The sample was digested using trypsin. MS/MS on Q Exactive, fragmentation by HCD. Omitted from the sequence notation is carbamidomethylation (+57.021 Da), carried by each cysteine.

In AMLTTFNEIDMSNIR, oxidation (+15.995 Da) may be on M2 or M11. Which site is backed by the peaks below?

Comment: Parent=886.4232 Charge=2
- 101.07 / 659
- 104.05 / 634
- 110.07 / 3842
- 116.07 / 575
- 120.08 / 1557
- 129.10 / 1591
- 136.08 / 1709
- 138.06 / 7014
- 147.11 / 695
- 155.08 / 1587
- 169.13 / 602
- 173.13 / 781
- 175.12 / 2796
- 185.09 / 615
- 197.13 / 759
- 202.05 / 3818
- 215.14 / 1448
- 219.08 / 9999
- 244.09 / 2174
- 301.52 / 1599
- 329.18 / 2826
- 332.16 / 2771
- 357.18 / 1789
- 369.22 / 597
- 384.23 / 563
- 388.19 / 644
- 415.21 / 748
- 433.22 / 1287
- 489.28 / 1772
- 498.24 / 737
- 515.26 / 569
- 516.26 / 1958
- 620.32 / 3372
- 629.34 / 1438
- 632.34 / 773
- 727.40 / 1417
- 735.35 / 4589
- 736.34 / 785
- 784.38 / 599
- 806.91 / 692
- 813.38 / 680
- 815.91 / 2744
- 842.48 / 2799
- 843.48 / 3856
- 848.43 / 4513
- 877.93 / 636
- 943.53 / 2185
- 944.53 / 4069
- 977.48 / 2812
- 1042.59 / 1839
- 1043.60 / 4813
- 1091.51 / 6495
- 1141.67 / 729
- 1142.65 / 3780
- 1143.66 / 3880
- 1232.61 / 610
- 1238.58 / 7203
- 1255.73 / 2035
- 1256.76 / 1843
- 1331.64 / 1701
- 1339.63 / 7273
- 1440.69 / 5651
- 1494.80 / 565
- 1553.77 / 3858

Answer: M2 (AM[Oxidation]LTTFNEIDMSNIR). With the modification on M2 there is a fit to b2 at 219.08, y10 at 1238.58 and y11 at 1339.63; with it on M11 there is not.

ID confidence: 99%
Fragment ions:
- imm. M, 104.05
- imm. F, 120.08
- b2-CH4SO, 155.08
- y1, 175.12
- internal LT-H2O, 197.13
- internal LT, 215.14
- b2, 219.08
- internal NE, 244.09
- b3, 332.16
- b4-H2O, 415.21
- b4, 433.22
- y4, 489.28
- b5-H2O, 516.26
- y5, 620.32
- y6, 735.35
- y7, 848.43
- y8, 977.48
- y9, 1091.51
- y10, 1238.58
- y11, 1339.63
- y12, 1440.69
- y13, 1553.77